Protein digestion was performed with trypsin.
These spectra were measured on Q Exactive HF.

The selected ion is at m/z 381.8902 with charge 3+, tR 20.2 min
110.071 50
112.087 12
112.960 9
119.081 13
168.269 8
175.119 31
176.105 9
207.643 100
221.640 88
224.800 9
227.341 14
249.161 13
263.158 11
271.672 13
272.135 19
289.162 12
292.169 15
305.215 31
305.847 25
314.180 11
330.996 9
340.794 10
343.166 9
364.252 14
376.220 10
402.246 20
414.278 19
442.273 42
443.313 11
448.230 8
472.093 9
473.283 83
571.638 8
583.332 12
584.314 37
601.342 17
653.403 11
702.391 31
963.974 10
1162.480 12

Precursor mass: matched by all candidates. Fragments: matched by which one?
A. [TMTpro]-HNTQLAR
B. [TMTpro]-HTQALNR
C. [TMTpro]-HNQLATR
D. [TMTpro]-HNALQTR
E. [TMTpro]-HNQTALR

Candidate B, [TMTpro]-HTQALNR. Matched b and y ions per candidate: 4 for A, 8 for B, 4 for C, 5 for D and 4 for E.

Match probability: 99%
Explained peaks: {"Imm-H": 110.071, "Imm-R-NH3": 112.087, "y1": 175.119, "b1^2+": 221.640, "b2-H2O^2+": 263.158, "y2-NH3": 272.135, "y2": 289.162, "cleaved tag": 305.215, "y3": 402.246, "a1": 414.278, "b1": 442.273, "y4": 473.283, "y5-NH3": 584.314, "y5": 601.342, "y6": 702.391}